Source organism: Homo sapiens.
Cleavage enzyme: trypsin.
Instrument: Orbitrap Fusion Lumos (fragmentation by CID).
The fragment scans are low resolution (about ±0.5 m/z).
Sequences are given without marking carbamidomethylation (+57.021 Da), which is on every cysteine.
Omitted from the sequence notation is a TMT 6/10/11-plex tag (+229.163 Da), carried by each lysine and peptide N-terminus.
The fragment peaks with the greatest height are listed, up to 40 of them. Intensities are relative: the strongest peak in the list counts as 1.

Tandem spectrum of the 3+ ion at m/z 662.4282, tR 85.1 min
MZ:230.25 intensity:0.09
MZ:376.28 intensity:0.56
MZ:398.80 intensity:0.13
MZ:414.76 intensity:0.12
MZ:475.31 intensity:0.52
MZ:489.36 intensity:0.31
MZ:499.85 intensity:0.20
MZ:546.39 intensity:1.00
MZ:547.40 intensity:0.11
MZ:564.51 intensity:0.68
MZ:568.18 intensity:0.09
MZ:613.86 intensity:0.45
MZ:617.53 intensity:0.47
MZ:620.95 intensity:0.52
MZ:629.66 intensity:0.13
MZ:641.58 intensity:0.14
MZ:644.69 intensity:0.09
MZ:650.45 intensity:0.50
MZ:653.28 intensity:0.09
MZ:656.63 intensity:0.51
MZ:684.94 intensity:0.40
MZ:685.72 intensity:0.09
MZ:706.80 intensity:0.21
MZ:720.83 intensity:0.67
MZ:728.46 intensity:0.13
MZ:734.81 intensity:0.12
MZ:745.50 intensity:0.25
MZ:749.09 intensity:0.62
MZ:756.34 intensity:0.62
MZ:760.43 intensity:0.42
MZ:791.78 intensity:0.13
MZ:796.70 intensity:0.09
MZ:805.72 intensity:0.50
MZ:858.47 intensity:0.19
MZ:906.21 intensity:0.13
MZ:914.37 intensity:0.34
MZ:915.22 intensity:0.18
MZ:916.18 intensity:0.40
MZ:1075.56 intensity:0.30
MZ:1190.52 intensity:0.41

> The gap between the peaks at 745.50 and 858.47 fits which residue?
It works out to 112.97, which fits leucine or isoleucine (L/I) (residue mass 113.08).

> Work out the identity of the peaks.
376.28 y1, 489.36 y2, 617.53 y3, 745.50 y4, 858.47 y5, 414.76 b3++, 499.85 b5++, 564.51 b6++, 620.95 b7++, 684.94 b8++, 749.09 b9++, 805.72 b10++, 728.46 y4-NH3, 796.70 b10-H2O++, 656.63 prec-H2O+++

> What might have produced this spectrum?
* KIQGLELQQIK | 99%

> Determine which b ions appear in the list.
b3, b5, b6, b7, b8, b9 and b10.

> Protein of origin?
PX domain-containing protein kinase-like protein (PXK, Q7Z7A4), residues 256 to 266.

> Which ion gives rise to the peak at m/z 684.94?
m/z 684.94 is assigned as b8++, that is, the first 8 residues (KIQGLELQ), charge 2+.

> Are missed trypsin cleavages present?
1, C-terminal to K1.